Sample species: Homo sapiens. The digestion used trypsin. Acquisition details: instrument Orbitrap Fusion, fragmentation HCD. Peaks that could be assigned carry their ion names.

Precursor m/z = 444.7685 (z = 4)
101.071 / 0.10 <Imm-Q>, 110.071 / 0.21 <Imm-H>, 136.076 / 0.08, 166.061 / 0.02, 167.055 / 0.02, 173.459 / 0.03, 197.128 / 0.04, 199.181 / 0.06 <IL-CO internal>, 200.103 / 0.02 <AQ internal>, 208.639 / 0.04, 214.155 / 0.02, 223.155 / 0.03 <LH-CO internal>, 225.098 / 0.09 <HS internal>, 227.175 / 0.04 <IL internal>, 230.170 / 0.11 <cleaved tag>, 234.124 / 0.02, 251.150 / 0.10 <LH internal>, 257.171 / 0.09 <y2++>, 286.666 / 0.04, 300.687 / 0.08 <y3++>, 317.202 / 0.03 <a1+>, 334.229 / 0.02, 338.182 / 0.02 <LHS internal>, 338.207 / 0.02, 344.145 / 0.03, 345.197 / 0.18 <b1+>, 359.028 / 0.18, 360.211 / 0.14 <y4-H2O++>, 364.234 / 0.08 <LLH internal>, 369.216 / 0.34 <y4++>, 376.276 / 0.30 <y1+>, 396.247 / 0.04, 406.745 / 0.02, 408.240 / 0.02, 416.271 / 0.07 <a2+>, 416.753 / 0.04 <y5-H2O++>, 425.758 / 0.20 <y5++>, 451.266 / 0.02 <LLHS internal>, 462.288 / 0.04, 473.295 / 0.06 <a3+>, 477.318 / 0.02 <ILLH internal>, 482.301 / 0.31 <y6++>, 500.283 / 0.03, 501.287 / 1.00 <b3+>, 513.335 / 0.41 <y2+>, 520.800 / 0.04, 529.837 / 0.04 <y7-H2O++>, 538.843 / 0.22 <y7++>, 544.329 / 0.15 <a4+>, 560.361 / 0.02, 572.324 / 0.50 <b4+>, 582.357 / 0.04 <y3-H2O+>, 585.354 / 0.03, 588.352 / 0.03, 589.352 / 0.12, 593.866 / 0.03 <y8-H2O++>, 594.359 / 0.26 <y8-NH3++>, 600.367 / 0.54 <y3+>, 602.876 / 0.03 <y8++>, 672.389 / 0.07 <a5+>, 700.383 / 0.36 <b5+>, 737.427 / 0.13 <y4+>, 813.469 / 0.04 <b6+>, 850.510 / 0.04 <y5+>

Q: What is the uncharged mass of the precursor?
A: 1775.045 Da, where the mass equals 4 times (m/z − 1.00728).

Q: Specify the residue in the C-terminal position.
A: K (lysine).

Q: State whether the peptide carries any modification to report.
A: Yes, this peptide carries a TMT 6/10/11-plex tag on the N-terminus and a TMT 6/10/11-plex tag on K12.

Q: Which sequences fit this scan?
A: (tmt)-DVGAQILLHSHK(tmt), 0.99

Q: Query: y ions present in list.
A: y1, y2, y3, y4, y5, y6, y7 and y8.